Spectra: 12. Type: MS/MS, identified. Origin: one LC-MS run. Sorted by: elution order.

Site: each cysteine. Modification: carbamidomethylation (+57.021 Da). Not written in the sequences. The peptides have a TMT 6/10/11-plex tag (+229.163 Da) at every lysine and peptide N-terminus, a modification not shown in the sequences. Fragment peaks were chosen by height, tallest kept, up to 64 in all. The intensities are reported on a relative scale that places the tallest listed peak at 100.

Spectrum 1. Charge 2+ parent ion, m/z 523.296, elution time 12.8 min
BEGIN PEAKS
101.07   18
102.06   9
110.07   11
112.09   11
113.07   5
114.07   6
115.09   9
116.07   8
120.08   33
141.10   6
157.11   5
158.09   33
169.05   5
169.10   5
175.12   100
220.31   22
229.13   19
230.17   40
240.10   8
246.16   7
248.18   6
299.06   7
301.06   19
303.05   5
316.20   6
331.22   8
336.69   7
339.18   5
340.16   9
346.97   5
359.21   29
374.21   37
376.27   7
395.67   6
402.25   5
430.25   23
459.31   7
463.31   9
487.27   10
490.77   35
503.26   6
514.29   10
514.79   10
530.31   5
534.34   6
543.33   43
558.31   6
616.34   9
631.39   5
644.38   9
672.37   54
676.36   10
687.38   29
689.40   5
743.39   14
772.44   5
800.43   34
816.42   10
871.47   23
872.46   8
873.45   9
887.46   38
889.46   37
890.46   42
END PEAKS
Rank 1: EALEQAR, 0.99
Mods: only the fixed ones
Cleavages seen: 6 of 6
Taxon: Oceanidesulfovibrio marinus
Neutral mass: 1044.577 Da
Assigned peaks:
101.07  imm(Q)
102.06  imm(E)
112.09  imm(R-NH3)
157.11  y1-H2O+
158.09  y1-NH3+
175.12  y1+
229.13  y2-NH3+
230.17  cleaved tag
246.16  y2+
331.22  a1+
359.21  b1+
374.21  y3+
402.25  a2+
430.25  b2+
503.26  y4+
514.29  precursor-H2O++
514.79  precursor-NH3++
543.33  b3+
616.34  y5+
644.38  a4+
672.37  b4+
687.38  y6+
772.44  a5+
800.43  b5+
871.47  b6+

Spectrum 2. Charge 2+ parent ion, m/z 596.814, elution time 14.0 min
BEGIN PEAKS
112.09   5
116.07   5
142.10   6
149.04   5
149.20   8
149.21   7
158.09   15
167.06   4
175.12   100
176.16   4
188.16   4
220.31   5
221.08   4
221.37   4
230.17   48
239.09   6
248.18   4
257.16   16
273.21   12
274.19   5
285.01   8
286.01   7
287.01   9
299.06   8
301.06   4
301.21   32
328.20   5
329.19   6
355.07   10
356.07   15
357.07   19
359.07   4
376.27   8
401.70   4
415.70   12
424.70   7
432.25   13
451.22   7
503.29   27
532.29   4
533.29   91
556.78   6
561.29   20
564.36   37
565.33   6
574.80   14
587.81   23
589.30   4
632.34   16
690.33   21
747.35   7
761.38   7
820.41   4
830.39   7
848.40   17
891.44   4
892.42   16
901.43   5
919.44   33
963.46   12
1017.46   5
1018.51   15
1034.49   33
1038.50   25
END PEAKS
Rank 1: AMEEGTAVR, 0.99
Mods: only the fixed ones
Cleavages seen: 8 of 8
Taxon: Oceanidesulfovibrio marinus
Neutral mass: 1191.613 Da
Assigned peaks:
112.09  imm(R-NH3)
158.09  y1-NH3+
175.12  y1+
230.17  cleaved tag
257.16  y2-NH3+
273.21  a1+
274.19  y2+
301.21  b1+
328.20  y3-NH3+
432.25  b2+
503.29  y5+
533.29  a3+
561.29  b3+
587.81  precursor-H2O++
632.34  y6+
690.33  b4+
747.35  b5+
761.38  y7+
820.41  a6+
830.39  b6-H2O+
848.40  b6+
891.44  a7+
892.42  y8+
901.43  b7-H2O+
919.44  b7+
1018.51  b8+

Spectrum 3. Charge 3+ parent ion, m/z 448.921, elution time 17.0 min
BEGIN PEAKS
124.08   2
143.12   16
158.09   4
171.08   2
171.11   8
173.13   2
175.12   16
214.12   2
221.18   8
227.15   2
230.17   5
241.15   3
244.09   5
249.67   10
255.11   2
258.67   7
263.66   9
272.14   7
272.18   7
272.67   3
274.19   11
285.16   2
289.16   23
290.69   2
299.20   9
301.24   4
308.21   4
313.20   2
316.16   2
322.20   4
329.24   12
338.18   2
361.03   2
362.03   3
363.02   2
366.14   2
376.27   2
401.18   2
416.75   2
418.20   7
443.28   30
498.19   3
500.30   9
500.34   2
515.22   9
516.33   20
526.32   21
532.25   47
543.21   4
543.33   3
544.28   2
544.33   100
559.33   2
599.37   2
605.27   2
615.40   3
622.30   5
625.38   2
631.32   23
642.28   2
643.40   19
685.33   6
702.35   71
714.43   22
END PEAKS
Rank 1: VNTVAVNENR, 0.99
Mods: only the fixed ones
Cleavages seen: 9 of 9
Taxon: Oceanidesulfovibrio marinus
Neutral mass: 1343.741 Da
Assigned peaks:
143.12  int(VA-CO)
158.09  y1-NH3+
171.11  int(VA)
175.12  y1+
214.12  int(VN)
230.17  cleaved tag
244.09  int(NE)
272.14  y2-NH3+
285.16  int(AVN)
289.16  y2+
301.24  a1+
316.16  y5++
329.24  b1+
401.18  y3-NH3+
418.20  y3+
443.28  b2+
515.22  y4-NH3+
516.33  a3+
526.32  b3-H2O+
532.25  y4+
544.33  b3+
615.40  a4+
625.38  b4-H2O+
631.32  y5+
643.40  b4+
685.33  y6-NH3+
702.35  y6+
714.43  b5+

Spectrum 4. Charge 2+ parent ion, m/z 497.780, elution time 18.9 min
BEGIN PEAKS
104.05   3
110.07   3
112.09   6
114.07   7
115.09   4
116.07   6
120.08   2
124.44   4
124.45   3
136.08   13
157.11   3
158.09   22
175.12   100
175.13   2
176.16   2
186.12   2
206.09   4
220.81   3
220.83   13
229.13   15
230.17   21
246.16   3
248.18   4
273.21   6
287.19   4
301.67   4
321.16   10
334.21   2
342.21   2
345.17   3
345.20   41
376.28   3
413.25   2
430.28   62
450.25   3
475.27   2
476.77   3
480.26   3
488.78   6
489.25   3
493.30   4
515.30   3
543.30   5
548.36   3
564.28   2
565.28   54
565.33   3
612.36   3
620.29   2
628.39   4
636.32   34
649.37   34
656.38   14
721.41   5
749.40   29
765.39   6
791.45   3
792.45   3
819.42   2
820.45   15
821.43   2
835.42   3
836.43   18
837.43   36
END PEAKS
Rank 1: GYDALAR, 0.99
Mods: only the fixed ones
Cleavages seen: 6 of 6
Neutral mass: 993.545 Da
Assigned peaks:
112.09  imm(R-NH3)
136.08  imm(Y)
157.11  y1-H2O+
158.09  y1-NH3+
175.12  y1+
229.13  y2-NH3+
230.17  cleaved tag
246.16  y2+
287.19  b1+
342.21  y3-NH3+
413.25  y4-NH3+
430.28  y4+
450.25  b2+
488.78  precursor-H2O++
565.28  b3+
636.32  b4+
721.41  a5+
749.40  b5+
792.45  a6+
820.45  b6+

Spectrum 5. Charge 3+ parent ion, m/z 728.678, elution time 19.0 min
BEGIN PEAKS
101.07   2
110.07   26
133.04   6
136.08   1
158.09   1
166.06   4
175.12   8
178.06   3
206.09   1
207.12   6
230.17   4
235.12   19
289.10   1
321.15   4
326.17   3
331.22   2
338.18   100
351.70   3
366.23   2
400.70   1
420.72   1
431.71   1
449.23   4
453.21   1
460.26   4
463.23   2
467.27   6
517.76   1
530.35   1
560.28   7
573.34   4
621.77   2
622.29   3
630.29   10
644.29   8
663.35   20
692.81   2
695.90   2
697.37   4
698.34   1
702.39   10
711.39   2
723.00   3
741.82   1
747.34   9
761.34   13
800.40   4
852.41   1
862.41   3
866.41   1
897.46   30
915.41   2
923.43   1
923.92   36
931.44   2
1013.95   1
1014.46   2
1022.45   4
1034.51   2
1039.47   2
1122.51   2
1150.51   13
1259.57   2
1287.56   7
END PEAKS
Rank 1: TELECCQHPHPLDYR, 0.99
Mods: only the fixed ones
Cleavages seen: 13 of 14
Taxon: Oceanidesulfovibrio marinus
Neutral mass: 2183.012 Da
Assigned peaks:
101.07  imm(Q)
110.07  imm(H)
133.04  imm(C(cam))
136.08  imm(Y)
158.09  y1-NH3+
175.12  y1+
207.12  int(HP-CO)
230.17  cleaved tag
235.12  int(HP)
289.10  int(CQ)
321.15  y2-NH3+
326.17  int(PLD)
331.22  b1+
338.18  y2+
400.70  y6++
449.23  y7++
453.21  y3+
460.26  b2+
463.23  int(HPLD)
517.76  y8++
560.28  int(PHPLD)
573.34  b3+
644.29  b8++
663.35  y5+
692.81  b9++
702.39  b4+
723.00  precursor-NH3+++
741.82  y11++
761.34  b10++
800.40  y6+
862.41  b5+
866.41  b12++
897.46  y7+
915.41  b13-NH3++
923.92  b13++
1022.45  b6+
1034.51  y8+
1122.51  a7+
1150.51  b7+
1259.57  a8+
1287.56  b8+

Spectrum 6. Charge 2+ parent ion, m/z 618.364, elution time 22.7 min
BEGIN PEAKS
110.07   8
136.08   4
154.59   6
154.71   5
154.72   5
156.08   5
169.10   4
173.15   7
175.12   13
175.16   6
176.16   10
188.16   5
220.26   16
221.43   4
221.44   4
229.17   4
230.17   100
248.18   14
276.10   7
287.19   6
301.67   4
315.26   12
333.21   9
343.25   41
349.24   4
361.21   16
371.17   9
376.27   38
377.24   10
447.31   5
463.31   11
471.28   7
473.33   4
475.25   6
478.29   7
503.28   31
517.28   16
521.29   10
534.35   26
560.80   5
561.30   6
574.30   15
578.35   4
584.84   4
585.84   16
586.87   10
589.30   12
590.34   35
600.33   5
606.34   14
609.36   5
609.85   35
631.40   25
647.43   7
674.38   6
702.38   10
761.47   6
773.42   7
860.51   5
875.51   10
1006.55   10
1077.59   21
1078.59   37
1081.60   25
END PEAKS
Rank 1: MNNIASK, 0.99
Mods: only the fixed ones
Cleavages seen: 6 of 6
Taxon: Oceanidesulfovibrio marinus
Neutral mass: 1234.713 Da
Assigned peaks:
230.17  cleaved tag
333.21  a1+
361.21  b1+
376.27  y1+
463.31  y2+
475.25  b2+
534.35  y3+
561.30  a3+
589.30  b3+
609.36  precursor-H2O++
609.85  precursor-NH3++
647.43  y4+
674.38  a4+
702.38  b4+
761.47  y5+
773.42  b5+
875.51  y6+

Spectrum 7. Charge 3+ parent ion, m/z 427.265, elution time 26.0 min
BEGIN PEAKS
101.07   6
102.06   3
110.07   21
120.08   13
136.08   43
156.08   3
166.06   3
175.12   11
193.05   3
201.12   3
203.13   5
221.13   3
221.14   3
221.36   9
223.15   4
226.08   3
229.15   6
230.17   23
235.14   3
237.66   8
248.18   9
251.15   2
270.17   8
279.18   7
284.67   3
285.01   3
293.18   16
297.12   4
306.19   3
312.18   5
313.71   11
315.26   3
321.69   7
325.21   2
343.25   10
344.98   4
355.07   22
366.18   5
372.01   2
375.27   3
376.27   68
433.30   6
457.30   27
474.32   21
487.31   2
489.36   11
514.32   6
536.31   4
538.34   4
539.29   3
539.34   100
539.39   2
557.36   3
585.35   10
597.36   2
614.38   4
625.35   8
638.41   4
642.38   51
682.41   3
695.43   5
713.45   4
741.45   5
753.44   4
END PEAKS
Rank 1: LNQGVYK, 0.99
Mods: only the fixed ones
Cleavages seen: 6 of 6
Taxon: Oceanidesulfovibrio marinus
Neutral mass: 1278.773 Da
Assigned peaks:
101.07  imm(Q)
136.08  imm(Y)
230.17  cleaved tag
270.17  y2++
315.26  a1+
343.25  b1+
376.27  y1+
457.30  b2+
539.34  y2+
557.36  a3+
585.35  b3+
614.38  a4+
625.35  b4-NH3+
638.41  y3+
642.38  b4+
695.43  y4+
713.45  a5+
741.45  b5+

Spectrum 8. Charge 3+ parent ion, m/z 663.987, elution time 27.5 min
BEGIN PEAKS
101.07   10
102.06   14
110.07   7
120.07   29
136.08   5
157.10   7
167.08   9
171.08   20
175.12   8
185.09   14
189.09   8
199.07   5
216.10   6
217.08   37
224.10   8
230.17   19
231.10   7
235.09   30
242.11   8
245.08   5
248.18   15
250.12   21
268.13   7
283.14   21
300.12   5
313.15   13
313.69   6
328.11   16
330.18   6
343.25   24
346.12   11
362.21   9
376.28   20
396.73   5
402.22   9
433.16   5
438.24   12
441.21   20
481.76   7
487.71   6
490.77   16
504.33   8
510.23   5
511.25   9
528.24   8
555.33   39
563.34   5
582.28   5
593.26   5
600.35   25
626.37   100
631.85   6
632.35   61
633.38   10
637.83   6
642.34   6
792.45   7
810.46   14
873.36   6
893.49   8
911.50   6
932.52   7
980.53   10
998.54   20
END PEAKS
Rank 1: LPDAPSTSPSGAQSTEDT, 0.90
Mods: only the fixed ones
Cleavages seen: 8 of 17
Taxon: Oceanidesulfovibrio marinus
Neutral mass: 1988.939 Da
Assigned peaks:
101.07  imm(Q)
102.06  y1-H2O+
120.07  y1+
216.10  int(SGA)
217.08  y2-H2O+
224.10  int(PSG-H2O)
230.17  cleaved tag
235.09  y2+
242.11  int(PSG)
313.15  int(PSGA)
343.25  b1+
346.12  y3-H2O+
433.16  int(STED)
441.21  int(PSGAQ)
528.24  int(PSGAQS)
555.33  b3+
626.37  b4+
792.45  b6-H2O+
810.46  b6+
893.49  b7-H2O+
911.50  b7+
980.53  b8-H2O+
998.54  b8+

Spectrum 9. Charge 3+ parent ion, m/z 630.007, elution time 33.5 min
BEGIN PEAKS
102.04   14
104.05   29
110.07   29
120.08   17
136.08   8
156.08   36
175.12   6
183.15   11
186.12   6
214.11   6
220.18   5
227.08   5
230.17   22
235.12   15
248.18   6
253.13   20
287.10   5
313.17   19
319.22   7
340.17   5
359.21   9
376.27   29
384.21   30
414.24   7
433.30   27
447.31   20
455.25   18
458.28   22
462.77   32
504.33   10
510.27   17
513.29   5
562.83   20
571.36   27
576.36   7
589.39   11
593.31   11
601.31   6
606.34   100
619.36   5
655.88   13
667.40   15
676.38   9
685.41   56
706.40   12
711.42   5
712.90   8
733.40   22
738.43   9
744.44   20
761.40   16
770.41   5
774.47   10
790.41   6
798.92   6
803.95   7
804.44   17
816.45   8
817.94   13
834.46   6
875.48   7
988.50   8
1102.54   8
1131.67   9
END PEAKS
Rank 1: EYAIQQGMAGYAK, 0.99
Mods: only the fixed ones
Cleavages seen: 7 of 12
Taxon: Oceanidesulfovibrio marinus
Neutral mass: 1886.999 Da
Assigned peaks:
104.05  imm(M)
136.08  imm(Y)
230.17  cleaved tag
359.21  b1+
376.27  y1+
447.31  y2+
593.31  b3+
667.40  y4+
706.40  b4+
738.43  y5+
816.45  b5-H2O+

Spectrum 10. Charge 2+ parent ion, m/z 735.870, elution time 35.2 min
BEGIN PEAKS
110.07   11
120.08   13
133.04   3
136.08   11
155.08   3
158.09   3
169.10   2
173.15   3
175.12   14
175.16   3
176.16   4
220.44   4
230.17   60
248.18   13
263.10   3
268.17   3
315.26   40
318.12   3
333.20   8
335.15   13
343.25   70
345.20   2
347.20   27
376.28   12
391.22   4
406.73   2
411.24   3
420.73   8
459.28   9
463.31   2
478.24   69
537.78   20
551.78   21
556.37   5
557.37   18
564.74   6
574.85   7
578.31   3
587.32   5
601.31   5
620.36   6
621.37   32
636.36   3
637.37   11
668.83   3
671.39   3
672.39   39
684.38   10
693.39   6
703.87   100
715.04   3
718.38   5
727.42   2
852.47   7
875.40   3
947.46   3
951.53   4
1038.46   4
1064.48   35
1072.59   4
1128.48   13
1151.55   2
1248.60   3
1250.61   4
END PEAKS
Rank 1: IPGLM(+15.99)SYECR, 0.90
Mods: oxidation on M5
Cleavages seen: 3 of 9
Taxon: Oceanidesulfovibrio marinus
Neutral mass: 1469.725 Da
Assigned peaks:
133.04  imm(C(cam))
136.08  imm(Y)
158.09  y1-NH3+
175.12  y1+
230.17  cleaved tag
268.17  int(PGL)
315.26  a1+
318.12  y2-NH3+
335.15  y2+
343.25  b1+
564.74  y9++
703.87  precursor-CH4SO++
1064.48  y9-CH4SO+
1072.59  b8-CH4SO+
1128.48  y9+

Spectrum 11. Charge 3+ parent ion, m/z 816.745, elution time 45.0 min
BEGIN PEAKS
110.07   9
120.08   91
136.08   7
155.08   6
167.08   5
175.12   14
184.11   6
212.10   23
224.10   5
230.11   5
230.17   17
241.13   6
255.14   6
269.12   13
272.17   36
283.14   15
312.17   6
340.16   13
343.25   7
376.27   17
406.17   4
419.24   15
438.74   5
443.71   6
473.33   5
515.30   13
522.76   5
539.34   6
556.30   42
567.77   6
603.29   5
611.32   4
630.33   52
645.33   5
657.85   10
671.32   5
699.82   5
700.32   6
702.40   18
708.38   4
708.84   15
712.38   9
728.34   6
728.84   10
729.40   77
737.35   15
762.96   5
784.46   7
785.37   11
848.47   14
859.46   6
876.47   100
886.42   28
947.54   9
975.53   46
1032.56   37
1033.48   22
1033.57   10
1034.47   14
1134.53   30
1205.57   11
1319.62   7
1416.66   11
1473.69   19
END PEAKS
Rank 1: LGDDVFVGPNATFTNDHFPR, 0.99
Mods: only the fixed ones
Cleavages seen: 18 of 19
Neutral mass: 2447.213 Da
Assigned peaks:
110.07  imm(H)
120.08  imm(F)
155.08  int(GP)
175.12  y1+
184.11  int(PN-CO)
212.10  int(PN)
230.17  cleaved tag
255.14  y2-NH3+
269.12  int(GPN)
272.17  y2+
283.14  int(PNA)
340.16  int(GPNA)
343.25  b1+
419.24  y3+
443.71  y7++
515.30  b3+
556.30  y4+
567.77  y9++
603.29  y10++
630.33  b4+
671.32  y5+
699.82  y12-H2O++
700.32  y12-NH3++
708.84  y12++
728.34  y13-H2O++
728.84  y13-NH3++
729.40  b5+
737.35  y13++
785.37  y6+
848.47  a6+
876.47  b6+
886.42  y7+
947.54  a7+
975.53  b7+
1032.56  b8+
1033.48  y8+
1134.53  y9+
1205.57  y10+
1319.62  y11+
1416.66  y12+
1473.69  y13+

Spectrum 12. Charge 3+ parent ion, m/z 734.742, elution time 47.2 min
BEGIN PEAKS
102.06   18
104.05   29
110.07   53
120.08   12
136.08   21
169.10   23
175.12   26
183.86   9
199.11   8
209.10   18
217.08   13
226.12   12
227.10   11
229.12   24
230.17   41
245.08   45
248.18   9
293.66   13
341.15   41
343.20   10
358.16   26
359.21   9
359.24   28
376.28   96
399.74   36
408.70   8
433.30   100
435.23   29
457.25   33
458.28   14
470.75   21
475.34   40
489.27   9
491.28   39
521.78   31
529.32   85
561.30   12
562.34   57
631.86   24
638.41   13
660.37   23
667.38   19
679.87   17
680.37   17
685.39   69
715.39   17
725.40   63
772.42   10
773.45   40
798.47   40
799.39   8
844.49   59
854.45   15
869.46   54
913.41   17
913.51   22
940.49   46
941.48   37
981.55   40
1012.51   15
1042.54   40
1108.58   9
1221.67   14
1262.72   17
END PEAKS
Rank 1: EVAPQDAPALHAIVSDLAR, 0.99
Mods: only the fixed ones
Cleavages seen: 13 of 18
Taxon: Oceanidesulfovibrio marinus
Neutral mass: 2201.204 Da
Assigned peaks:
102.06  imm(E)
110.07  imm(H)
175.12  y1+
230.17  cleaved tag
341.15  int(PQD)
359.21  b1+
359.24  y3+
458.28  b2+
491.28  y9++
529.32  b3+
561.30  y5+
631.86  y12++
660.37  y6+
667.38  y13++
679.87  b11++
680.37  b11++ isotope
715.39  b12++
773.45  y7+
844.49  y8+
869.46  b6+
940.49  b7+
981.55  y9+
1108.58  b9+
1221.67  b10+
1262.72  y12+

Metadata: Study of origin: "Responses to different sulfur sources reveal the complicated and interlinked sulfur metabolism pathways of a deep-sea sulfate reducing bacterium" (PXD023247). Source species: Oceanidesulfovibrio marinus. Sample details: run type: fraction series; strain: CS1; material: cells. Enzyme: trypsin. The spectra come from Q Exactive Plus, and fragmentation was by HCD.